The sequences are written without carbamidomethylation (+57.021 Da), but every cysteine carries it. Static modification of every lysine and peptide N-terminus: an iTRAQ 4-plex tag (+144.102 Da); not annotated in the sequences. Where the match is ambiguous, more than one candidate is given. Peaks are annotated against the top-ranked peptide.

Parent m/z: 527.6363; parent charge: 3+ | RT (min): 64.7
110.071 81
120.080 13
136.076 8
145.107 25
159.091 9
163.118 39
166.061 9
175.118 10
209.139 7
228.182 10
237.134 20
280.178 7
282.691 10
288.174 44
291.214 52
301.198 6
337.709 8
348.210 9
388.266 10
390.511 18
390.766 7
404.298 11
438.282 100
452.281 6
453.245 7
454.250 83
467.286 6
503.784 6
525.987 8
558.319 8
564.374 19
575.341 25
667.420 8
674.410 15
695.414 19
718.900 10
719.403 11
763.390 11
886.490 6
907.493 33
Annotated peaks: 291.214 = y1, 438.282 = y2, 575.341 = y3, 288.174 = y3 2+, 674.410 = y4, 337.709 = y4 2+, 886.490 = y6, 564.374 = b2, 282.691 = b2 2+, 695.414 = b3, 348.210 = b3 2+, 907.493 = b5, 454.250 = b5 2+, 503.784 = b6 2+, 558.319 = y3-NH3, 667.420 = a3, 209.139 = internal VH-CO, 237.134 = internal VH, 110.071 = H immonium, 120.080 = F immonium, 145.107 = intact tag
Ranked matches:
#1 FKMPDVHFK | 0.99
Modifications: only the fixed ones
Calculated monoisotopic mass: 1579.8910 Da
Precursor mass error: -2.5 ppm
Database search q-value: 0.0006

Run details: The sample derives from Homo sapiens. The sample: strain: HCT116; material: cells; health: colorectal cancer; itraq mix: metastatic clone (116, 117) vs non-metastatic parent clone (114, 115). The protein sample was treated with trypsin for digestion. Instrument for these spectra: LTQ Orbitrap Velos.